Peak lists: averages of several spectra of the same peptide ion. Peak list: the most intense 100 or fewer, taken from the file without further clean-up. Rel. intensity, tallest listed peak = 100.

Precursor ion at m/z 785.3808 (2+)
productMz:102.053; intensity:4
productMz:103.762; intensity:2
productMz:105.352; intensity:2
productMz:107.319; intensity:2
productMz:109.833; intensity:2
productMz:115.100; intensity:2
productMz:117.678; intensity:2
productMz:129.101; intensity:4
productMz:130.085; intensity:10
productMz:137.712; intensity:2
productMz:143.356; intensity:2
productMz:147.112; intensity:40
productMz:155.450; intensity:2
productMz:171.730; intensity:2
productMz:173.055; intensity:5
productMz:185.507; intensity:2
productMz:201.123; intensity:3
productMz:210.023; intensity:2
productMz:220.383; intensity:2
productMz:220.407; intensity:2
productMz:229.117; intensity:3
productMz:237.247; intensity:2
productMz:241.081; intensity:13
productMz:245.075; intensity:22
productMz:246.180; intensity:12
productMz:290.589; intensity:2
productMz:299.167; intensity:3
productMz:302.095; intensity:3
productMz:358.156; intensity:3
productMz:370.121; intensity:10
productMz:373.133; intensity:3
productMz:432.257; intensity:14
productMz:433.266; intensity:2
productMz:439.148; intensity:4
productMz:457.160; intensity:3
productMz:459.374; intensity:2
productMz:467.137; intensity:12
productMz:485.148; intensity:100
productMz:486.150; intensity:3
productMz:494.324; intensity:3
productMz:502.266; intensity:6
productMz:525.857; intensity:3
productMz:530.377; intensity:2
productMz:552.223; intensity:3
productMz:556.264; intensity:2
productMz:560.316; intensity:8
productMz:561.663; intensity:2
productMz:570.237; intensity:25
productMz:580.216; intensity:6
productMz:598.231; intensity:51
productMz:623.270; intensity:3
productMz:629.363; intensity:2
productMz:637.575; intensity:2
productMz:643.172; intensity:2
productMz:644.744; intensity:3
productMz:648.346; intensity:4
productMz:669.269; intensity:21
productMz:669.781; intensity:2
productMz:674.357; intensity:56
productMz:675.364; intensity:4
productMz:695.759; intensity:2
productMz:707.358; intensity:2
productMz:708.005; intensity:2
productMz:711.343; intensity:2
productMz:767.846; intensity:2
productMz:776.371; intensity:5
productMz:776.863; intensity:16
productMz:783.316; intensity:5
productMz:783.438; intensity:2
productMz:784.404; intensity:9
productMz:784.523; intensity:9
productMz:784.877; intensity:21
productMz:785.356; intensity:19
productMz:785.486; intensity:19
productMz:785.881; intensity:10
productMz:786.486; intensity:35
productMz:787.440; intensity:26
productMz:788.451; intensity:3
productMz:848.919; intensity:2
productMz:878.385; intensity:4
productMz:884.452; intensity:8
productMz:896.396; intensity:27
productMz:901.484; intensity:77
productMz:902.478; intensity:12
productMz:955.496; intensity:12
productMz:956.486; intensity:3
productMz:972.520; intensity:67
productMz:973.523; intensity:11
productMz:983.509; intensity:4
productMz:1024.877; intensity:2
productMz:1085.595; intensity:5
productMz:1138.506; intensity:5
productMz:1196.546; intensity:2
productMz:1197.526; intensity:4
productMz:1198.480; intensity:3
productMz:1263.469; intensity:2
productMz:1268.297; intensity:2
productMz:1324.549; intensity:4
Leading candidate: Q[Gln->pyro-Glu]EEDLANINQWVK, 99%
Modified residues: cyclisation to pyroglutamate on Q1 | Elemental formula: C69H104N18O24 | Theoretical neutral mass: 1568.7471 Da | Explained intensity: 74% | Bonds covered: 11 of 12 | Protein: Alpha-2-antiplasmin (Serpinf2, Q61247) | Protein positions: 197-209 | Species: Mus musculus | Residues whose order the peaks leave open: Q1-E2
Fragment ions: b_4 485.148; y_7 901.484; y_8 972.520; y_5 674.357; b_5 598.231; y_1 147.112; b_8 896.396; y_6 787.440; a_5 570.237; internal ED 245.075; b_6 669.269; precursor-NH3²⁺ 776.863; y_3 432.257; b_2 241.081; y_7+i 902.478; b_4-H2O 467.137; y_2 246.180; y_8-NH3 955.496; y_8+i 973.523; b_3 370.121; y_1-NH3 130.085; y_7-NH3 884.452; y_4 560.316; b_5-H2O 580.216; b_7 783.316; y_9 1085.595; precursor-H2O²⁺ 776.371; b_8-H2O 878.385; imm(E) 102.053; y_5+i 675.364; y_1-H2O 129.101; y_8-NH3+i 956.486; internal DL-CO 201.123; a_4 457.160; y_6+i 788.451; b_4+i 486.150; internal EDL 358.156; internal LAN 299.167; internal DL 229.117; y_3+i 433.266

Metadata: Sample: Mus musculus. For these spectra the fragmentation method was HCD.